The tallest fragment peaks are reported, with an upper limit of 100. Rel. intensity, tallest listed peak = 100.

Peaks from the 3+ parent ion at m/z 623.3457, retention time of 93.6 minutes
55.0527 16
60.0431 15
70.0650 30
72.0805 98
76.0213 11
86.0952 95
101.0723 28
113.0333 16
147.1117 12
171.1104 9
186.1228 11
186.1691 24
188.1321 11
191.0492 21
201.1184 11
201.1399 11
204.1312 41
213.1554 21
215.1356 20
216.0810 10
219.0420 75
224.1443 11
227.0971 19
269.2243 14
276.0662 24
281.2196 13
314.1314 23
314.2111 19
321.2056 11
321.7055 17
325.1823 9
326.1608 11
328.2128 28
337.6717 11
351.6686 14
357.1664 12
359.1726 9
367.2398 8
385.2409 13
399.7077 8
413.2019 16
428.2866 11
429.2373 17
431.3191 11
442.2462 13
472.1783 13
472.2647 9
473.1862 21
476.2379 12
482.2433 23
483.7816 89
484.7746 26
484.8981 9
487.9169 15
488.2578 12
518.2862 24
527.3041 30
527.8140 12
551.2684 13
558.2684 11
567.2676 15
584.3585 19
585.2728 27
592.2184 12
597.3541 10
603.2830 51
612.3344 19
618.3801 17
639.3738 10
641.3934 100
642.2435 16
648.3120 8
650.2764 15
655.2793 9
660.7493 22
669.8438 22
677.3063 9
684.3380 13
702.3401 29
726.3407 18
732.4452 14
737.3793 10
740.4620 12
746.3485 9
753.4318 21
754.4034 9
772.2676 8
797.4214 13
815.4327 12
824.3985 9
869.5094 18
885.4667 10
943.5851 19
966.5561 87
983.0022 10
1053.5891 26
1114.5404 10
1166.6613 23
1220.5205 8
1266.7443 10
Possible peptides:
1. DCGLTIVLSPEVPNLIGK: 0.99
Molecular formula: C83H142N20O26S; Calculated mass: 1867.0125 Da; Cleavages seen: 11 of 17; Observed mass: 1867.015 Da
Fragment assignments: 147.1117 y1; 204.1312 y2; 641.3934 y6; 321.2056 y6 2+; 740.4620 y7; 869.5094 y8; 966.5561 y9; 483.7816 y9 2+; 1053.5891 y10; 527.3041 y10 2+; 1166.6613 y11; 219.0420 b2; 276.0662 b3; 603.2830 b6; 702.3401 b7; 815.4327 b8; 186.1228 y2-H2O; 518.2862 y10-H2O 2+; 472.1783 b5-H2O; 585.2728 b6-H2O; 684.3380 b7-H2O; 797.4214 b8-H2O; 191.0492 a2; 171.1104 int. GL; 215.1356 int. LT; 314.1314 int. SPE; 325.1823 int. PNL; 385.2409 int. GLTI; 413.2019 int. SPEV; 60.0431 immonium S; 70.0650 immonium P; 72.0805 immonium V; 86.0952 immonium L/I

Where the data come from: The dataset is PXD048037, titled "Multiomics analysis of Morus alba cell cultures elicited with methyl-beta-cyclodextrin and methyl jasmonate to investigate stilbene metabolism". This sample is of Morus alba origin. The proteins underwent trypsin digestion. Mass spectrometer 6550 iFunnel Q-TOF LC/MS, fragmentation CID.